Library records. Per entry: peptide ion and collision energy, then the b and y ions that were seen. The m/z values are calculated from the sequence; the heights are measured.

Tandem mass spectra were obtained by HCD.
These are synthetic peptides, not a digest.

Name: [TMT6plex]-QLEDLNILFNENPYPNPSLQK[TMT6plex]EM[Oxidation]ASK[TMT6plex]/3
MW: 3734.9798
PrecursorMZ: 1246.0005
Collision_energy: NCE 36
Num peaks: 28
120.081 10 imm(F)
358.229 26 b1
376.276 12 y1
463.308 12 y2
471.313 13 b2
534.345 9 y3
600.355 19 b3
648.373 2 y7 2+
681.380 4 y4
715.382 71 b4
796.958 15 y10 2+
810.423 4 y5
828.466 32 b5
902.506 19 y12 2+
942.509 100 b6
984.037 2 y13 2+
1032.564 10 y14 2+
1055.593 78 b7
1089.585 2 y15 2+
1167.681 5 y6
1168.677 57 b8
1295.739 2 y7
1315.746 19 b9
1429.789 7 b10
1558.831 7 b11
1592.908 5 y10
1672.874 7 b12
1804.004 3 y12

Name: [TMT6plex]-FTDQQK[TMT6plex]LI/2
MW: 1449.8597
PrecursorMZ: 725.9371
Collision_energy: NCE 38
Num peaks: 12
377.239 41 b1
478.286 15 b2
593.313 100 b3
602.444 26 y3
603.848 69 b6 2+
660.390 40 b7 2+
721.372 19 b4
730.502 13 y4
849.430 24 b5
858.561 41 y5
973.588 12 y6
1074.636 25 y7

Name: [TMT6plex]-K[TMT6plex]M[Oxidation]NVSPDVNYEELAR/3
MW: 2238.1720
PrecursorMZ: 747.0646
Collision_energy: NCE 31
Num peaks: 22
175.119 41 y1
359.240 18 y3
424.757 23 b3 2+
474.291 59 b4 2+
488.283 18 y4
517.807 100 b5 2+
603.293 36 y10 2+
617.325 9 y5
623.847 59 b7 2+
673.381 27 b8 2+
730.403 41 b9 2+
811.934 23 b10 2+
876.456 32 b11 2+
894.432 23 y7
940.977 41 b12 2+
993.500 50 y8
997.519 14 b13 2+
1033.037 9 b14 2+
1034.607 14 b5
1205.580 95 y10
1292.612 50 y11
1391.680 9 y12

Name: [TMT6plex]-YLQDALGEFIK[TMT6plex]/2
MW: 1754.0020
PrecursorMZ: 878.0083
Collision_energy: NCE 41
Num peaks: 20
376.276 74 y1
393.234 100 b1
489.360 26 y2
506.318 42 b2
634.376 23 b3
636.428 25 y3
749.403 98 b4
765.471 7 y4
820.440 36 b5
822.492 23 y5
933.524 13 b6
935.576 9 y6
990.546 12 b7
1006.613 13 y7
1119.588 16 b8
1121.640 6 y8
1249.699 3 y9
1266.657 5 b9
1362.783 2 y10
1379.741 1 b10

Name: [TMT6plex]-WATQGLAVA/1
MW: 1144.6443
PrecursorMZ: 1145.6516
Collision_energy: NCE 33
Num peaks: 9
416.250 49 b1
487.287 55 b2
558.325 2 y6
588.334 47 b3
716.393 47 b4
773.414 71 b5
886.498 87 b6
957.536 100 b7
1056.604 48 b8

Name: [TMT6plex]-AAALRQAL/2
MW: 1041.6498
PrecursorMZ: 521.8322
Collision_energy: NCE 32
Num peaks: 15
132.102 16 y1
203.139 20 y2
301.207 34 b1
331.198 6 y3
356.737 100 b5 2+
372.244 19 b2
420.766 35 b6 2+
443.282 55 b3
456.285 44 b7 2+
487.299 3 y4
556.366 48 b4
600.383 5 y5
671.420 17 y6
712.467 8 b5
742.457 31 y7

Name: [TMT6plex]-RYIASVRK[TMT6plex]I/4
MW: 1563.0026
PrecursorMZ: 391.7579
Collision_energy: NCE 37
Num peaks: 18
132.102 6 y1
193.639 30 b1 2+
275.171 8 b2 2+
331.713 9 b3 2+
359.224 9 b7 3+
367.232 13 b4 2+
372.768 4 y4 2+
386.271 10 b1
410.748 45 b5 2+
416.284 30 y5 2+
451.803 100 y6 2+
460.282 9 b6 2+
489.360 26 y2
508.345 21 y7 2+
538.332 9 b7 2+
549.335 5 b2
589.877 20 y8 2+
820.488 4 b5

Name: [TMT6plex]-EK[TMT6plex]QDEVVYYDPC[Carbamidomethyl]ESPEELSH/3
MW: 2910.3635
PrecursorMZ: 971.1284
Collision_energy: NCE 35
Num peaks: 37
156.077 48 y1
243.109 32 y2
356.193 9 y3
358.739 2 b2 2+
359.213 4 b1
422.768 3 b3 2+
480.282 58 b4 2+
485.235 6 y4
544.803 75 b5 2+
592.748 6 y10 2+
594.337 91 b6 2+
614.278 2 y5
643.871 100 b7 2+
716.471 2 b2
725.403 48 b8 2+
798.363 12 y7
806.935 11 b9 2+
844.529 2 b3
864.448 95 b10 2+
912.975 1 b11 2+
927.405 6 y8
959.556 14 b4
992.990 4 b12 2+
1057.511 5 b13 2+
1088.599 15 b5
1101.027 5 b14 2+
1184.489 34 y10
1187.667 19 b6
1278.596 1 b17 2+
1286.736 20 b7
1299.516 5 y11
1378.654 1 b19 2+
1449.799 9 b8
1462.579 3 y12
1612.862 4 b9
1625.642 2 y13
1727.889 14 b10

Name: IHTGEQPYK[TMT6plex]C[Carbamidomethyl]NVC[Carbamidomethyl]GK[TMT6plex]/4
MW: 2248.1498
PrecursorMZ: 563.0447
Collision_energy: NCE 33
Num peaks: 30
217.152 1 y2 2+
251.150 27 b2
269.635 3 b5 2+
297.168 14 y3 2+
333.664 9 b6 2+
346.702 3 y4 2+
352.198 6 b3
376.276 13 y1
382.190 5 b7 2+
409.219 2 b4
428.570 1 b9 3+
433.297 65 y2
463.722 1 b8 2+
496.269 10 y8 3+
528.619 6 y9 3+
538.262 14 b5
552.950 9 b12 3+
593.328 100 y3
633.327 9 y12 3+
642.351 22 b9 2+
662.367 16 y7 2+
666.321 37 b6
692.396 9 y4
722.366 9 b10 2+
743.899 4 y8 2+
779.388 17 b11 2+
792.426 9 y9 2+
806.439 4 y5
828.922 5 b12 2+
966.470 2 y6

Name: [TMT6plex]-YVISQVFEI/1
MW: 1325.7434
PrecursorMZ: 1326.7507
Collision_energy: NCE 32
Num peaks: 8
393.234 64 b1
492.302 100 b2
605.386 75 b3
692.418 44 b4
820.477 89 b5
919.545 66 b6
1066.613 24 b7
1195.656 20 b8

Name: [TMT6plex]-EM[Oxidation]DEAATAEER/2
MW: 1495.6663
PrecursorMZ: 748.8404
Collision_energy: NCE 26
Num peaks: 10
175.119 42 y1
304.162 100 y2
359.213 17 b1
621.275 83 b3
747.363 25 y7
750.318 25 b4
876.406 92 y8
1138.468 8 y10
1193.519 83 b9
1322.562 33 b10

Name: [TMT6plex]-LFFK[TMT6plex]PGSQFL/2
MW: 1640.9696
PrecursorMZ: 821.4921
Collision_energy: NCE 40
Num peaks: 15
132.102 5 y1
279.170 8 y2
343.254 100 b1
490.323 69 b2
546.354 3 b5 2+
574.865 10 b6 2+
618.381 16 b7 2+
637.391 41 b3
648.335 26 y6
682.411 17 b8 2+
755.945 3 b9 2+
994.649 7 b4
1005.593 8 y7
1152.661 3 y8
1299.730 4 y9

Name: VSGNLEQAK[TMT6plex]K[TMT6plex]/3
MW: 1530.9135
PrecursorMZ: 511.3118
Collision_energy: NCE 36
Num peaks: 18
187.108 14 b2
244.129 1 b3
358.172 4 b4
367.270 19 y2 2+
376.276 26 y1
402.789 38 y3 2+
466.818 63 y4 2+
471.256 3 b5
531.340 100 y5 2+
587.882 40 y6 2+
600.299 2 b6
644.903 14 y7 2+
673.414 59 y8 2+
716.930 71 y9 2+
733.534 2 y2
804.571 4 y3
932.629 2 y4
1061.672 2 y5